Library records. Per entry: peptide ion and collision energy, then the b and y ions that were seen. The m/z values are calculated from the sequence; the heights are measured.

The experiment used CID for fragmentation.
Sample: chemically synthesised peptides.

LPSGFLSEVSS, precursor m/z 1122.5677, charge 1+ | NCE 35
502.266 19 b(5)
615.350 17 b(6)
621.309 2 y(6)
702.382 12 b(7)
768.377 3 y(7)
825.399 2 y(8)
831.425 35 b(8)
912.431 42 y(9)
930.493 100 b(9)
1009.484 9 y(10)
1017.525 21 b(10)

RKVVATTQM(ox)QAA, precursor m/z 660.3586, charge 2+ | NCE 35
289.151 3 y(3)
384.272 8 b(3)
436.186 10 y(4)
483.340 20 b(4)
516.287 3 b(9) 2+
554.377 30 b(5)
564.245 5 y(5)
580.316 56 b(10) 2+
582.308 2 y(11) 2+
615.835 100 b(11) 2+
655.425 4 b(6)
756.473 10 b(7)
766.340 10 y(7)
837.377 11 y(8)
884.531 22 b(8)
936.445 2 y(9)
1031.567 15 b(9)
1159.625 1 b(10)

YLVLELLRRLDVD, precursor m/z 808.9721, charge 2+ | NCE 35
277.155 2 b(2)
376.223 1 b(3)
500.301 2 y(8) 2+
564.822 1 y(9) 2+
578.864 4 b(9) 2+
617.325 2 y(5)
618.350 1 b(5)
621.364 1 y(10) 2+
635.406 2 b(10) 2+
692.919 100 b(11) 2+
731.434 2 b(6)
742.453 13 b(12) 2+
1000.619 2 b(8)

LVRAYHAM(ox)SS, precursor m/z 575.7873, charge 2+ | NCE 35
340.117 7 y(3)
369.261 7 b(3)
370.714 10 b(6) 2+
406.232 43 b(7) 2+
411.154 8 y(4)
440.298 4 b(4)
469.711 5 y(8) 2+
479.750 100 b(8) 2+
519.245 4 y(9) 2+
523.266 49 b(9) 2+
548.213 30 y(5)
603.361 22 b(5)
711.277 3 y(6)
740.420 56 b(6)
782.314 6 y(7)
811.457 37 b(7)
938.415 5 y(8)